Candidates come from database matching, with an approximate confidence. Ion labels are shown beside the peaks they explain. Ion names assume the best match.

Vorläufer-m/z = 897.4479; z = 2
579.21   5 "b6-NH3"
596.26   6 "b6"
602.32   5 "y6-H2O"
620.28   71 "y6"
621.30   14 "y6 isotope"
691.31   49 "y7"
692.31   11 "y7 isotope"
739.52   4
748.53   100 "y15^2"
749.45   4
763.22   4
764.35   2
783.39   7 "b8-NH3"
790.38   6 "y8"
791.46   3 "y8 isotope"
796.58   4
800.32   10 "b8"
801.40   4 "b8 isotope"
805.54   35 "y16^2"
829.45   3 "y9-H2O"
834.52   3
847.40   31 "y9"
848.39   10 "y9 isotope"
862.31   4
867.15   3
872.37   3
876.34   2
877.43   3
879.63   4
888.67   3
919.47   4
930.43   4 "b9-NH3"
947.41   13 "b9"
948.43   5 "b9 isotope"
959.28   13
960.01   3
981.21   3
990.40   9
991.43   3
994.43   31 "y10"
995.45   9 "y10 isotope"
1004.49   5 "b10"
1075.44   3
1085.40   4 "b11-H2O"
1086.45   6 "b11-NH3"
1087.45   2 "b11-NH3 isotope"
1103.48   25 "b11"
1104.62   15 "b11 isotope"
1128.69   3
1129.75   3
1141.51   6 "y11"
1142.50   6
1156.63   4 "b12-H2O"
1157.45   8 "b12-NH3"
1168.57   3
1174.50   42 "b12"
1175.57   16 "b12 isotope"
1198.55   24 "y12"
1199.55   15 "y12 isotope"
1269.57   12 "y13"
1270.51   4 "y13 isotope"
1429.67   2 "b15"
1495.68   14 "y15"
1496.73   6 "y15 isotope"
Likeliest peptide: AINPEAGFFGVAPGTSMK
Est. probability: 0.99
PTMs: none
Elemental formula: C81H124N20O24S
Stretches of unproven order: A1-I2, P4-E5, P13-T15, S16-K18

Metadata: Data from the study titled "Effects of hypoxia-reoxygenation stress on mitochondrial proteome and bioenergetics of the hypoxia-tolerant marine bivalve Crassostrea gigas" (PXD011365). Biological source: Magallana gigas. Recorded for this sample: material: gill mitochondria; extract: phosphoprotein-enriched mitochondrial proteins. Proteolytic enzyme: trypsin. These are CID spectra. Fragment masses are of low resolution, good to about 0.5 m/z.